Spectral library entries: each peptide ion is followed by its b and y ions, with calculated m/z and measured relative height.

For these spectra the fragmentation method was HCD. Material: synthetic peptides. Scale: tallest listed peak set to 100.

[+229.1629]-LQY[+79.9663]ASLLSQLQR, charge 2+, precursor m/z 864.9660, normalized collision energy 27
175.119   73 "y1"
303.178   17 "y2"
343.254   100 "b1"
416.262   32 "y3"
471.313   44 "b2"
544.320   28 "y4"
631.352   82 "y5"
714.343   25 "b3"
744.436   40 "y6"
785.380   27 "b4"
872.412   24 "b5"
944.552   26 "y8"
985.496   27 "b6"
1015.589   26 "y9"
1098.580   70 "b7"
1185.612   13 "b8"
1258.619   31 "y10"
1313.670   13 "b9"
1386.678   26 "y11"
1426.754   15 "b10"
1554.813   33 "b11"

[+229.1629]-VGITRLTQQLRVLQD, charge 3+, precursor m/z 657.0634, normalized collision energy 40
134.045   19 "y1"
262.103   25 "y2"
329.239   44 "b1"
375.187   6 "y3"
378.750   44 "b5^2"
386.260   44 "b2"
435.292   6 "b6^2"
485.816   19 "b7^2"
499.344   88 "b3"
549.845   44 "b8^2"
600.392   38 "b4"
613.875   100 "b9^2"
630.357   19 "y5"
670.417   50 "b10^2"
743.441   19 "y6"
820.976   56 "y14^2"
871.500   38 "y7"
999.558   19 "y8"
1098.683   6 "b8"
1100.606   31 "y9"
1213.690   19 "y10"

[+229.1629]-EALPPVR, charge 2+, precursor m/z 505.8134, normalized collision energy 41
175.119   55 "y1"
274.187   1 "y2"
359.213   18 "b1"
371.240   3 "y3"
430.250   52 "b2"
468.293   26 "y4"
543.334   100 "b3"
581.377   5 "y5"
640.387   6 "b4"
652.414   15 "y6"

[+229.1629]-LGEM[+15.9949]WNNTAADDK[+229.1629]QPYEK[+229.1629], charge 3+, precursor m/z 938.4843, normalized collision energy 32
343.254   21 "b1"
376.276   42 "y1"
400.276   5 "b2"
505.318   11 "y2"
529.318   21 "b3"
625.879   100 "y6^2"
668.382   5 "y3"
676.354   5 "b4"
683.393   63 "y7^2"
740.906   11 "y8^2"
765.434   74 "y4"
776.425   11 "y9^2"
811.943   11 "y10^2"
862.467   11 "y11^2"
893.493   21 "y5"
919.488   11 "y12^2"
960.980   5 "b13^2"
976.510   16 "y13^2"
1025.009   21 "b14^2"
1069.550   11 "y14^2"
1448.668   5 "b11"
1563.695   5 "b12"

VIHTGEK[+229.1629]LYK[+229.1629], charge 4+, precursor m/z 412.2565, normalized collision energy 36
213.160   1 "b2"
319.169   2 "b6^2"
350.219   18 "b3"
376.276   100 "y1"
451.266   4 "b4"
478.622   1 "y8^3"
497.798   17 "b7^2"
505.344   4 "y4^2"
508.288   3 "b5"
539.339   61 "y2"
554.340   2 "b8^2"
569.865   1 "y5^2"
598.376   3 "y6^2"
637.330   4 "b6"
648.900   9 "y7^2"
652.423   6 "y3"

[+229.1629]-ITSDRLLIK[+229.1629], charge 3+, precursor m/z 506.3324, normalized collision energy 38
245.184   3 "y2^2"
301.726   1 "y3^2"
343.254   59 "b1"
376.276   100 "y1"
401.735   47 "b5^2"
436.318   87 "y5^2"
444.302   15 "b2"
458.277   5 "b6^2"
489.360   82 "y2"
493.832   3 "y6^2"
514.819   17 "b7^2"
531.334   13 "b3"
537.348   5 "y7^2"
571.361   13 "b8^2"
587.871   32 "y8^2"
602.444   38 "y3"
646.361   49 "b4"
715.528   29 "y4"

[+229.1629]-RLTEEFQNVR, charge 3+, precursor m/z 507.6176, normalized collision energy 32
175.119   80 "y1"
193.639   18 "b1^2"
274.187   10 "y2"
300.705   4 "b3^2"
332.182   5 "y5^2"
365.226   28 "b4^2"
386.271   4 "b1"
388.230   37 "y3"
429.748   59 "b5^2"
503.282   42 "b6^2"
516.289   50 "y4"
567.311   64 "b7^2"
624.333   100 "b8^2"
663.357   62 "y5"
673.867   27 "b9^2"
792.400   32 "y6"
858.488   7 "b5"
921.442   12 "y7"
1005.557   6 "b6"
1022.490   8 "y8"
1133.615   4 "b7"
1135.574   6 "y9"
1247.658   5 "b8"